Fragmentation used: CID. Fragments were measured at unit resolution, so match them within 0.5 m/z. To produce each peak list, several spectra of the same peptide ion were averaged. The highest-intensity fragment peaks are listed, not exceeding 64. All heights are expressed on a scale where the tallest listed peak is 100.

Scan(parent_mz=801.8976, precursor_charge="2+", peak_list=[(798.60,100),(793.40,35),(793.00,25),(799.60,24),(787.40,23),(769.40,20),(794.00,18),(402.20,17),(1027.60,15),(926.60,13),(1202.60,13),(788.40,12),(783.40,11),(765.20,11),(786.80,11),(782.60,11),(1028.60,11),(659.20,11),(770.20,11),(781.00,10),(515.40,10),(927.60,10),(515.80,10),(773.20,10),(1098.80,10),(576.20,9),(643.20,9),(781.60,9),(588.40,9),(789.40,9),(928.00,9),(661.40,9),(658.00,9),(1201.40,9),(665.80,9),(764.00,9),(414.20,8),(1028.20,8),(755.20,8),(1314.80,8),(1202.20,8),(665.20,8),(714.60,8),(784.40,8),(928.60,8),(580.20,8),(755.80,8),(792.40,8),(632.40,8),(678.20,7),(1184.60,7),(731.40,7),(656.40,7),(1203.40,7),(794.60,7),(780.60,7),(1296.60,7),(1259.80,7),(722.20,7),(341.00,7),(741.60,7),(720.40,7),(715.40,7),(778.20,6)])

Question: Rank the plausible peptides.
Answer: AAMAC[+57.0215]ATQPWLLNR, probability 99%

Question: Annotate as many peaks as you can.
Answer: 402.20 y3 | 515.40 y4 | 576.20 b6 | 656.40 y11-H2O^2 | 659.20 b7-H2O | 780.60 y6-H2O | 781.60 y6-NH3 | 787.40 b8-H2O | 793.00 parent-H2O^2 | 798.60 y6 | 799.60 y6 iso1 | 926.60 y7 | 927.60 y7 iso1 | 1027.60 y8 | 1098.80 y9 | 1184.60 b11-NH3 | 1296.60 b12-H2O | 1314.80 b12

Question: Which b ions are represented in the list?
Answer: b6 and b12.